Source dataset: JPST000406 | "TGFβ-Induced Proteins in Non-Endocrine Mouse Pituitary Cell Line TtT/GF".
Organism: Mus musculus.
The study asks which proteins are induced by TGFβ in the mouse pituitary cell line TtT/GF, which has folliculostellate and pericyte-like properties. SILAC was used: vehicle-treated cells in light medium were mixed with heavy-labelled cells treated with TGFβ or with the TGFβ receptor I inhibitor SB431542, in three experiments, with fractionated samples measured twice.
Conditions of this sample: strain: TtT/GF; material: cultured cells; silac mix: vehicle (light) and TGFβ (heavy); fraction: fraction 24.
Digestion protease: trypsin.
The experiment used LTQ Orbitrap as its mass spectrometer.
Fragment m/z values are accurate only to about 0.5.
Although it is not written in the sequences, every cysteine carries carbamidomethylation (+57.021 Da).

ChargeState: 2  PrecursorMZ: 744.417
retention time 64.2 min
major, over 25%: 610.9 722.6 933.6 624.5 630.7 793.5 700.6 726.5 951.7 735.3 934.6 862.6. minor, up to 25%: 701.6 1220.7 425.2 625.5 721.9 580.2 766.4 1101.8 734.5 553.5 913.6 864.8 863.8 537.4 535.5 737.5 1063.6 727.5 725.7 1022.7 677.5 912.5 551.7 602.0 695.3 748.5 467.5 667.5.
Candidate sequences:
1. GPLPTASAAPSLPFR(+6), 99%
Mods: a heavy SILAC label on R15
Fragment assignments: 425.2 = y3+ +PFR(+6), 722.6 = y6+ +PSL, 793.5 = y7+ +A, 864.8 = y8+ +A, 951.7 = y9+ +S, 1022.7 = y10+ +A, 1220.7 = y12+ +PT, 610.9 = y12++, 537.4 = b6+, 624.5 = b7+ +S, 766.4 = b9+ +AA, 1063.6 = b12+ +PSL, 677.5 = b8-H2O+, 748.5 = b9-H2O+, 667.5 = y13++ or a8+, 735.3 = precursor-H2O++